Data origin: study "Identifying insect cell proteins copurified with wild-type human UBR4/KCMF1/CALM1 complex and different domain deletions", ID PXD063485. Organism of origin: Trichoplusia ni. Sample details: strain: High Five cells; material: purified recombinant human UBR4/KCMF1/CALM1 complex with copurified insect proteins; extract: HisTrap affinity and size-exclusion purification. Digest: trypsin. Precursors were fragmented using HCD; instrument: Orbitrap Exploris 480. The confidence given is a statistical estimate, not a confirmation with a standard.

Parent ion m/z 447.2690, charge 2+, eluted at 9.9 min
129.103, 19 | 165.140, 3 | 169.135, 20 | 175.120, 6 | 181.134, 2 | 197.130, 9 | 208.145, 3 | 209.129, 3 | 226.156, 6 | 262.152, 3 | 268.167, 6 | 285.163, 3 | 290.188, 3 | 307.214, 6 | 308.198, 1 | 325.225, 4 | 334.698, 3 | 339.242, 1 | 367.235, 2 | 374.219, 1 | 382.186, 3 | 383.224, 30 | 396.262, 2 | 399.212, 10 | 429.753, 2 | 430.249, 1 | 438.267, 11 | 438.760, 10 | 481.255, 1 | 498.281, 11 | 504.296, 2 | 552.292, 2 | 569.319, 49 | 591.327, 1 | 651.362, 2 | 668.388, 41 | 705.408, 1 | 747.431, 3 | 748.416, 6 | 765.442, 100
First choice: KPVAVHSR
How sure: very strong, 99%
Lower-ranked matches: nothing close
Modified residues: none
Molecular formula: C39H68N14O10
Calculated mass: 892.5243 Da
Share of listed intensity explained: 92%
Cleavages seen: 7 of 7
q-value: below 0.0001
Taxon: Trichoplusia ni
Explained peaks:
mz,ion
169.14,int(PV-CO)
175.12,y(1)
197.13,int(PV)
208.15,b(2)-H2O
209.13,b(2)-NH3
226.16,b(2)
262.15,y(2)
268.17,int(PVA)
285.16,y(5)++
307.21,b(3)-H2O
308.20,b(3)-NH3
325.23,b(3)
334.70,y(6)++
367.24,int(PVAV)
374.22,y(7)-H2O++
382.19,y(3)-NH3
383.22,y(7)++
396.26,b(4)
399.21,y(3)
438.27,p-H2O++
438.76,p-NH3++
481.26,y(4)-NH3
498.28,y(4)
504.30,int(PVAVH)
552.29,y(5)-NH3
569.32,y(5)
591.33,int(PVAVHS)
651.36,y(6)-NH3
668.39,y(6)
747.43,y(7)-H2O
748.42,y(7)-NH3
765.44,y(7)